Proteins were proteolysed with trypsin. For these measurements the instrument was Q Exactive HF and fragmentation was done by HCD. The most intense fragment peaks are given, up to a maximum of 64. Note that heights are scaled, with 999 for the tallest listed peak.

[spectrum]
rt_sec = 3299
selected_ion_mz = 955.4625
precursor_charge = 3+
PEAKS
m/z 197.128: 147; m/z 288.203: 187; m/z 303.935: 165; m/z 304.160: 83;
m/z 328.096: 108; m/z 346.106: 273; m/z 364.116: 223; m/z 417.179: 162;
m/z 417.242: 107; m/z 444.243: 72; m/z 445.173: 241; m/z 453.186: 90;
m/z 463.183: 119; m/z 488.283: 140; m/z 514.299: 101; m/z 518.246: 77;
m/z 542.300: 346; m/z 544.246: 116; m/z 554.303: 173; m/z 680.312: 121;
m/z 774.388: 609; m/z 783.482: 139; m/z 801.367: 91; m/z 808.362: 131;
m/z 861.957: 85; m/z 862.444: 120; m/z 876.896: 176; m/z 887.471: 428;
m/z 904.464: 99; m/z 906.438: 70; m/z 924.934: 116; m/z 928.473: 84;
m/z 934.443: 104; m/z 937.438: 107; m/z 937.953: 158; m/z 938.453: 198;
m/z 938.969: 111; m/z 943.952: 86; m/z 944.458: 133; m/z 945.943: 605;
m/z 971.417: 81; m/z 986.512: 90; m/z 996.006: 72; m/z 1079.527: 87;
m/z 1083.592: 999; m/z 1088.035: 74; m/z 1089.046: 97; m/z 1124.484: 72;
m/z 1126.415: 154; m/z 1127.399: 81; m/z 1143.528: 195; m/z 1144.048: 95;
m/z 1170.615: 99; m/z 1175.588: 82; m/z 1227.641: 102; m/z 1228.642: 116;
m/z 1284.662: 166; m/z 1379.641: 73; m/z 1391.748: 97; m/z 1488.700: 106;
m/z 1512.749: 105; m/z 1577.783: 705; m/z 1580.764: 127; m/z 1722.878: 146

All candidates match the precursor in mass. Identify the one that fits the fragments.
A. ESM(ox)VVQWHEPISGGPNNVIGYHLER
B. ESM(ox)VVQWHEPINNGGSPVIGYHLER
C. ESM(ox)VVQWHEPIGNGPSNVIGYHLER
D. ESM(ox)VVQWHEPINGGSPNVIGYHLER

(B)

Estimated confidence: very high
Matched peaks: 1083.592 y9, 774.388 y6, 887.471 y7, 542.300 y9^2+, 346.106 b3-H2O, 445.173 b4-H2O, 364.116 b3, 554.303 y4, 1284.662 y12, 197.128 internal PV, 1722.878 y16, 463.183 b4, 544.246 b5-H2O, 1228.642 y11 isotope, 417.242 y3, 1512.749 y14, 1227.641 y11, 1170.615 y10, 453.186 internal WHE, 1079.527 y19-NH3^2+, 304.160 y2, 1088.035 y19^2+, 444.243 y7^2+, 1124.484 b9-H2O